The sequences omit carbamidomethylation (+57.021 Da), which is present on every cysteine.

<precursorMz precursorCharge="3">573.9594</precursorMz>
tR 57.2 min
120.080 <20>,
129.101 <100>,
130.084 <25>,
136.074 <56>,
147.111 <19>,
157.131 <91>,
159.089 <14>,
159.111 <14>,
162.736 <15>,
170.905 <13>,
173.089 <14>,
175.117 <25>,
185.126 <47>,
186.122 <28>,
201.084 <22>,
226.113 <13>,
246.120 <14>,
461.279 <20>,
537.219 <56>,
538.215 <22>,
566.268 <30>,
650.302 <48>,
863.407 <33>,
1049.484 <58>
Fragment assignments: 175.117 (y1+); 537.219 (y4+); 650.302 (y5+); 863.407 (y7+); 1049.484 (y8+); 185.126 (b2+); 157.131 (a2+); 173.089 (int. AE-CO); 186.122 (int. GK); 201.084 (int. AE); 159.089 (immonium W)
Ranked matches:
- ALAETGKWNVIMACR - 0.90
Mods: only the fixed ones | Elemental formula: C74H122N22O21S2 | Calculated mass: 1718.8596 Da | Mass error: -1.9 ppm | Share of listed intensity explained: 55% | Backbone bonds with an ion: 6 of 14 | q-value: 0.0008 | Order not shown by the fragments: A1-L2, A3-K7, N9-V10, M12-C14

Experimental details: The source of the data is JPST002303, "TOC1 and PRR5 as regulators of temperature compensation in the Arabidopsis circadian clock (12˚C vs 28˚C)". Sample origin: Arabidopsis thaliana. The protein sample was treated with trypsin for digestion. The instrument was Orbitrap Exploris 480, and the fragmentation method was HCD.